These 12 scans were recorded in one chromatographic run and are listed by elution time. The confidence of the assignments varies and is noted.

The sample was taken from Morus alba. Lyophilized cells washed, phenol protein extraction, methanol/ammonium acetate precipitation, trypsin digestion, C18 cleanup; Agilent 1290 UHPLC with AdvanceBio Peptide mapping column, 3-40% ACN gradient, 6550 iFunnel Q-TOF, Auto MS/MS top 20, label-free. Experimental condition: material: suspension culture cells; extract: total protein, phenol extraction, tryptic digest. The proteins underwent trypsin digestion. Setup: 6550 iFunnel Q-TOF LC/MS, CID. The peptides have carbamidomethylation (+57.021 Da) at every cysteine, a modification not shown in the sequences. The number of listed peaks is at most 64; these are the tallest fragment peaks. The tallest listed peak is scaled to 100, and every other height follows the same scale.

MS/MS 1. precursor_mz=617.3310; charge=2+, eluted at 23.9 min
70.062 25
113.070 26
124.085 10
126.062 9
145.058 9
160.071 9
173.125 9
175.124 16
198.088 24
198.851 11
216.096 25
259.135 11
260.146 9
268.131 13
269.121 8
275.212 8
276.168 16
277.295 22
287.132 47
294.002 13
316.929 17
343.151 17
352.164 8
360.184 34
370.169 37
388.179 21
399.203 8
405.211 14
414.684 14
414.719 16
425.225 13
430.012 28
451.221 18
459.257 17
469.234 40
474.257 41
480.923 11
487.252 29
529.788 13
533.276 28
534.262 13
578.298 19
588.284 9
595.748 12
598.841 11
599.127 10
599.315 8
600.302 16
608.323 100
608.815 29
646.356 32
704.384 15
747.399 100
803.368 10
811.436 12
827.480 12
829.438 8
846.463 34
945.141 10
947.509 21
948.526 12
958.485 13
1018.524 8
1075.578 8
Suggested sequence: ASGATVTIQETR
Certainty: high
Also possible: -
Explained peaks:
747.399 → y6
608.323 → p-H2O^2
287.132 → b4
474.257 → y8^2
469.234 → b6-H2O
370.169 → b5-H2O
360.184 → a5
846.463 → y7
646.356 → y5
487.252 → b6
608.815 → p-NH3^2
533.276 → y4
216.096 → b3
198.088 → b3-H2O
947.509 → y8
388.179 → b5
459.257 → a6
276.168 → y2
405.211 → y3
958.485 → b10
811.436 → b9-H2O
259.135 → y2-NH3
269.121 → b4-H2O
1075.578 → y10
829.438 → b9

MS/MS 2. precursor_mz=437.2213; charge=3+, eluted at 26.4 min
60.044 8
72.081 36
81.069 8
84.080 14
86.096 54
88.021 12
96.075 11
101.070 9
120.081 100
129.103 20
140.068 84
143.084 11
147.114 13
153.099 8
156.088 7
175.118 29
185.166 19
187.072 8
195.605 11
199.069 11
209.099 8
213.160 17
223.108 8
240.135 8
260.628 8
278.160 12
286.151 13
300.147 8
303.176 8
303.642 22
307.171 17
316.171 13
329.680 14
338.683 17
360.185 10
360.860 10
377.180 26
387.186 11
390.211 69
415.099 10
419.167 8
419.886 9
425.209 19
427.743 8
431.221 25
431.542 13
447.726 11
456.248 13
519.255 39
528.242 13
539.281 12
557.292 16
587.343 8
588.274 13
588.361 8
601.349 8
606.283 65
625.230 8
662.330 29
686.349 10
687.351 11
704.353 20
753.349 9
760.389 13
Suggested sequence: EKADLFSESQR
Certainty: high
Also possible: -
Explained peaks:
120.081 → Imm-F
390.211 → y3
606.283 → y5
86.096 → Imm-L/I
519.255 → y4
175.118 → y1
377.180 → y6^2
431.221 → p-H2O^3
303.642 → y5^2
704.353 → b6
425.209 → y7-NH3^2
557.292 → b5
84.080 → Imm-K-NH3
431.542 → p-NH3^3
286.151 → y2-NH3
588.274 → y5-H2O
539.281 → b5-H2O
195.605 → y3^2
686.349 → b6-H2O
101.070 → Imm-Q
753.349 → y6
240.135 → b2-H2O
187.072 → int AD
303.176 → y2
60.044 → Imm-S
156.088 → b3-H2O^2

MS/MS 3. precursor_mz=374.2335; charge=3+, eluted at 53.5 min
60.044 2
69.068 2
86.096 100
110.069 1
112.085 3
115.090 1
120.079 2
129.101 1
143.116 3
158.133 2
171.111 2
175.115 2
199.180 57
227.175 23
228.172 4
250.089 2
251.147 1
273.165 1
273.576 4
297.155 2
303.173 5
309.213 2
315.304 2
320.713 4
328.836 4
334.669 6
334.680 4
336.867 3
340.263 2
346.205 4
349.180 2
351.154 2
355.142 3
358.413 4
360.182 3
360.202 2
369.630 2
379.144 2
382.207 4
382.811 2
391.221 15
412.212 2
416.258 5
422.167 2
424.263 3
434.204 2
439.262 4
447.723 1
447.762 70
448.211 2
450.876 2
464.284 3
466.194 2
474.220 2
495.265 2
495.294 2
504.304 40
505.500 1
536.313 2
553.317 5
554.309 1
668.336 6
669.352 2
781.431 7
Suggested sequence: LILLGRNHGK
Certainty: moderate
Also possible: -
Explained peaks:
86.096 → Imm-L/I
447.762 → y8^2
199.180 → a2
504.304 → y9^2
227.175 → b2
391.221 → y7^2
781.431 → y7
334.680 → y6^2
143.116 → int LG-CO
112.085 → Imm-R-NH3
171.111 → int LG
129.101 → y1-H2O
110.069 → Imm-H

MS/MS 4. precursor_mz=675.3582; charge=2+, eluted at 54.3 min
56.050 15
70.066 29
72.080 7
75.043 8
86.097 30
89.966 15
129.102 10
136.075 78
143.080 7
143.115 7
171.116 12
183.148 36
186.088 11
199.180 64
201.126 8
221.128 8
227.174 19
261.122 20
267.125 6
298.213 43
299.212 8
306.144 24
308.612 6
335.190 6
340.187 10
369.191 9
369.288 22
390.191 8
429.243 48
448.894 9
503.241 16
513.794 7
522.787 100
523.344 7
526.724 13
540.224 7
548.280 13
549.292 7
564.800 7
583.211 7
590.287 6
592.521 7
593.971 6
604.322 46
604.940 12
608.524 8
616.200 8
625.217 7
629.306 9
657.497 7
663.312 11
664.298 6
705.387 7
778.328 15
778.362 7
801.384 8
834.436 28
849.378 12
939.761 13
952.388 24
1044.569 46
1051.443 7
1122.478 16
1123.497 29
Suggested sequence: AAYPIEYIPNAK
Certainty: high
Also possible: -
Explained peaks:
522.787 → y9^2
136.075 → Imm-Y
429.243 → y4
604.322 → y10^2
1044.569 → y9
86.097 → Imm-L/I
70.066 → Imm-P
834.436 → y7
306.144 → b3
261.122 → int YP
186.088 → int NA
129.102 → y1-H2O
340.187 → int PIE
201.126 → y2-NH3
143.080 → b2
705.387 → y6

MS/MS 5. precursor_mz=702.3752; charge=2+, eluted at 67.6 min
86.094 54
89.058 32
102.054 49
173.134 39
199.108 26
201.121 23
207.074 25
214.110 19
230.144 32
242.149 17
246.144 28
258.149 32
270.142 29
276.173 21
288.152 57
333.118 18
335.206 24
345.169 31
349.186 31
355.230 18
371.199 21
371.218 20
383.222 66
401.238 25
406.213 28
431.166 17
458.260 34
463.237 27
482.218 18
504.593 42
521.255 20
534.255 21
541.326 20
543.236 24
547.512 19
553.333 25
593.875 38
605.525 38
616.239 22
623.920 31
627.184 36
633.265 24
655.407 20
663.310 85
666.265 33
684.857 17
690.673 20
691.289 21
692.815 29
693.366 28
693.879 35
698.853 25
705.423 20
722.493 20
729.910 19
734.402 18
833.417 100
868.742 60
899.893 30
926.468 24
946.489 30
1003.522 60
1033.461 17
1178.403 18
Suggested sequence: SLSLGLGLEANAMK
Certainty: high
Also possible: -
Explained peaks:
833.417 → y8
663.310 → y6
383.222 → b4-H2O
1003.522 → y10
288.152 → b3
86.094 → Imm-L/I
102.054 → Imm-E
693.879 → p-NH3^2
458.260 → b5
349.186 → y3
946.489 → y9
270.142 → b3-H2O
693.366 → p-H2O^2
463.237 → y4
401.238 → b4
553.333 → b6-H2O
201.121 → b2

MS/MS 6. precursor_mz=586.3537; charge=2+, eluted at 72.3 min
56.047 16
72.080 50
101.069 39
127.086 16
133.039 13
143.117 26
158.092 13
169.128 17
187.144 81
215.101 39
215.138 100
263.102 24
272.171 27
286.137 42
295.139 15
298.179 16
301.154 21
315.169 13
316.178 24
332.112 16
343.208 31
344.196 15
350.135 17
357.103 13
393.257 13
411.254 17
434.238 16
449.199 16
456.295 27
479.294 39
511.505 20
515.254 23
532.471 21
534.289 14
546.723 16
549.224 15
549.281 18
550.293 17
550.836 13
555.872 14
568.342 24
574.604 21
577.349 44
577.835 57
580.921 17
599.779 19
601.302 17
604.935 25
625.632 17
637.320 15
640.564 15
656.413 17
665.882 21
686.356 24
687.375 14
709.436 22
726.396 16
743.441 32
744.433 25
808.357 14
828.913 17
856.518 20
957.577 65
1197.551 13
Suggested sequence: TLTLSSLIAPR
Certainty: very high
Also possible: -
Explained peaks:
215.138 → b2
187.144 → a2
957.577 → y9
577.835 → p-NH3^2
577.349 → p-H2O^2
479.294 → y9^2
743.441 → y7
343.208 → y3
456.295 → y4
272.171 → y2
856.518 → y8
411.254 → b4-H2O
656.413 → y6
298.179 → b3-H2O
158.092 → y1-NH3

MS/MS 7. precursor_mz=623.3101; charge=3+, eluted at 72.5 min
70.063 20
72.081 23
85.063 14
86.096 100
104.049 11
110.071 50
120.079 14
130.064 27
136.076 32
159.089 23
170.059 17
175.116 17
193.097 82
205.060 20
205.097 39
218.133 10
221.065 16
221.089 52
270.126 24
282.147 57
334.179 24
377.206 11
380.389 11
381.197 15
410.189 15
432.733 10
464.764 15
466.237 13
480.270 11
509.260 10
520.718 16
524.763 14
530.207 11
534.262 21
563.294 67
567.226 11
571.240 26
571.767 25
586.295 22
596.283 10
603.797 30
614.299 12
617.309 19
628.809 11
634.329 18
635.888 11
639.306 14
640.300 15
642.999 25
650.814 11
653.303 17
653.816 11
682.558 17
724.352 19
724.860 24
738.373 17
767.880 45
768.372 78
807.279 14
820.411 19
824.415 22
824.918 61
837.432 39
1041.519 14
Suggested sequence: GYLSFEHITWAPYQR
Certainty: very high
Also possible: -
Explained peaks:
86.096 → Imm-L/I
193.097 → a2
563.294 → y4
282.147 → y4^2
221.089 → b2
110.071 → Imm-H
767.880 → y12^2
136.076 → Imm-Y
334.179 → b3
724.860 → y11^2 13C
159.089 → Imm-W
824.415 → y13^2
586.295 → y9^2
70.063 → Imm-P
820.411 → y6
617.309 → p-H2O^3
724.352 → y11^2
634.329 → y5
653.303 → b11^2
175.116 → y1
120.079 → Imm-F
524.763 → b9^2
466.237 → y3
650.814 → y10^2
509.260 → y8-NH3^2

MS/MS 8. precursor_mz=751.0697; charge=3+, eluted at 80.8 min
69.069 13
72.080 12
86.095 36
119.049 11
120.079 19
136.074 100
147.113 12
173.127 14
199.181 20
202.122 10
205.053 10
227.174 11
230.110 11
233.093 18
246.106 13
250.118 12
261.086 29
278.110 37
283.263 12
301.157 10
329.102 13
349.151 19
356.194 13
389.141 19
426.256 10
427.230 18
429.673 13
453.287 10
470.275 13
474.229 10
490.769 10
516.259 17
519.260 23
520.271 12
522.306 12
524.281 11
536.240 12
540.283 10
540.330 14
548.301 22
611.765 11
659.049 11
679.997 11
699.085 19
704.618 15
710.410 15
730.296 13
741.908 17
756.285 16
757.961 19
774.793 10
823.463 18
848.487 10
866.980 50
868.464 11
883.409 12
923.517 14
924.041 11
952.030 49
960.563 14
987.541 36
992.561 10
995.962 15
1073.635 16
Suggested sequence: YNAGISLNKPDFSAALLLTDK
Certainty: high
Also possible: -
Explained peaks:
136.074 → Imm-Y
866.980 → y16^2
952.030 → y18^2
278.110 → b2
987.541 → y19^2
86.095 → Imm-L/I
261.086 → b2-NH3
519.260 → b5
199.181 → int LL-CO
349.151 → b3
120.079 → Imm-F
389.141 → b4-NH3
823.463 → y15^2
923.517 → y17^2
356.194 → int NAGI
147.113 → y1
250.118 → a2
227.174 → int LL

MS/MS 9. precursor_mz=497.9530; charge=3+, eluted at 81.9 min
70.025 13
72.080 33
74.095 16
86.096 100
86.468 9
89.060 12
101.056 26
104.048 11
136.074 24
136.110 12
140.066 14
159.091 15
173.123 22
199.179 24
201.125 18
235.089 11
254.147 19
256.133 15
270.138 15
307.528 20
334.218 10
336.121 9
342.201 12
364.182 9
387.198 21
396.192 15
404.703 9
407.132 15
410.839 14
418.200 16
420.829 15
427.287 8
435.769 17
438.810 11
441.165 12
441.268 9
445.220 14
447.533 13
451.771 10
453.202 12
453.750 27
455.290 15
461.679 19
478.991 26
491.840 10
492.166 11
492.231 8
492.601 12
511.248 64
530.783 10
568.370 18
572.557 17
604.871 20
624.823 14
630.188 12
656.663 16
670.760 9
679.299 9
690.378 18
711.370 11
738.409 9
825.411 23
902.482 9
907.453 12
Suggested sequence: LLDLIVNSLYSNK
Certainty: very high
Also possible: -
Explained peaks:
86.096 → Imm-L/I
511.248 → y4
72.080 → Imm-V
136.074 → Imm-Y
199.179 → a2
825.411 → y7
568.370 → b5
455.290 → b4
256.133 → y4^2
624.823 → y11-NH3^2
342.201 → b3
907.453 → y8-NH3
711.370 → y6
404.703 → y7-NH3^2
441.268 → int DLIV

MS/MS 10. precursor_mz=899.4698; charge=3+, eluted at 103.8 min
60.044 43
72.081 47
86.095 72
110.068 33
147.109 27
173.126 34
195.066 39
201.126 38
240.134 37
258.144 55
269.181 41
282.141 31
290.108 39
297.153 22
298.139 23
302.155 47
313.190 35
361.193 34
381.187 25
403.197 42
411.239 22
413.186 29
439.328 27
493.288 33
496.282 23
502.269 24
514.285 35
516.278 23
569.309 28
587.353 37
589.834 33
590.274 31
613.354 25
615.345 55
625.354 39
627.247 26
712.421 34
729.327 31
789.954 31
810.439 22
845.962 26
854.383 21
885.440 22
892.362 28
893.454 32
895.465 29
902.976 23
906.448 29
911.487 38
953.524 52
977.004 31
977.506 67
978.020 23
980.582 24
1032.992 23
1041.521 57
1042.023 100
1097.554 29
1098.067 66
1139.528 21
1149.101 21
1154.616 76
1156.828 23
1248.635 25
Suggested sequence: VTGMLLEMDQTEVLHLLESPEALK
Certainty: high
Also possible: -
Explained peaks:
1042.023 → y18^2 13C
1154.616 → y20^2
86.095 → Imm-L/I
977.506 → y17^2 13C
1098.067 → y19^2
1041.521 → y18^2
258.144 → b3
615.345 → b6
72.081 → Imm-V
302.155 → int GML
60.044 → Imm-S
625.354 → y11^2
201.126 → b2
911.487 → y16^2
240.134 → b3-H2O
173.126 → a2
893.454 → p-H2O^3
977.004 → y17^2
789.954 → y14^2
1248.635 → y22^2
502.269 → b5
298.139 → int PEA
902.976 → y16-NH3^2
1032.992 → y18-NH3^2

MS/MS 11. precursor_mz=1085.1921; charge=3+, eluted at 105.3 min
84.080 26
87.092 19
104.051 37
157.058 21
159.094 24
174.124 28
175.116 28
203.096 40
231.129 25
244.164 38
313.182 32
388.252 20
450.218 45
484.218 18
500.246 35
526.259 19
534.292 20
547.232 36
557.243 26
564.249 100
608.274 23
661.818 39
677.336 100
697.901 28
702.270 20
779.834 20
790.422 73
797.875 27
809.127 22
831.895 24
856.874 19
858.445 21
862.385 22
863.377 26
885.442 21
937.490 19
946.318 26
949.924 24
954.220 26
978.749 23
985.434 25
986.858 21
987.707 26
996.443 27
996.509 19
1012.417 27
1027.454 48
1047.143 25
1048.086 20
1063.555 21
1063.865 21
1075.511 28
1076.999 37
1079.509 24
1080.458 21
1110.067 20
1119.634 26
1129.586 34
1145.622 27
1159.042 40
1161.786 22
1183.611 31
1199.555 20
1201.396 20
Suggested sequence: LKDTWNVWSEYGNMSSATVFFILNQM[+15.9949]R
Certainty: high
Also possible: -
Explained peaks:
677.336 → y5
564.249 → y4
790.422 → y6
1027.454 → b18-NH3^2
450.218 → y3
1159.042 → b20^2
104.051 → Imm-M
1076.999 → b19-NH3^2
547.232 → y4-NH3
1183.611 → y9
175.116 → y1
84.080 → Imm-K-NH3
985.434 → b17^2
159.094 → Imm-W
1079.509 → p-NH3^3
949.924 → b16^2
937.490 → y7

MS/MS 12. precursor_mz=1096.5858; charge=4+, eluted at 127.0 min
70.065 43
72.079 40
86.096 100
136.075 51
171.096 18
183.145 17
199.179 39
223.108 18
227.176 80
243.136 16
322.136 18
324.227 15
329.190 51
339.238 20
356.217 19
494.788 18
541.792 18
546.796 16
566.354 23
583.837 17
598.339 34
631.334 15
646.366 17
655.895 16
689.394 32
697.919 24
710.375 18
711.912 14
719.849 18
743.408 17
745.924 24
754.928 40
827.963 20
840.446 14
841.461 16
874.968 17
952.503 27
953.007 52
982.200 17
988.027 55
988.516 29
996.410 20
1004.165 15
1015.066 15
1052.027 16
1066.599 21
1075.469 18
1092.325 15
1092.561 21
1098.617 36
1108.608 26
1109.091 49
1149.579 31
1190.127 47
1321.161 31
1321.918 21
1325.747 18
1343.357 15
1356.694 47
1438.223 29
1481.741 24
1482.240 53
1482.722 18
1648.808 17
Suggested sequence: LLEPIKEQFPIISYADFYQLAGVVAVEVTGGPEVPFHPGR
Certainty: high
Also possible: -
Explained peaks:
86.096 → Imm-L/I
227.176 → b2
988.027 → y20^2
1482.240 → y28^2 13C
953.007 → y19^2 13C
329.190 → y3
136.075 → Imm-Y
1356.694 → y26^2
1190.127 → y23^2
70.065 → Imm-P
72.079 → Imm-V
754.928 → b13^2
199.179 → a2
1098.617 → b9
598.339 → b10^2
1321.161 → y25^2
1149.579 → y11
1438.223 → y27^2
952.503 → y19^2
1108.608 → y22^2
1481.741 → y28^2
745.924 → b13-H2O^2
566.354 → b5
1092.561 → y10
827.963 → b14-NH3^2
339.238 → int PIK
356.217 → b3
710.375 → y6
743.408 → int PIKEQF
646.366 → b11-NH3^2
243.136 → int LE
1343.357 → y37^3
324.227 → int PII
1092.325 → p-NH3^4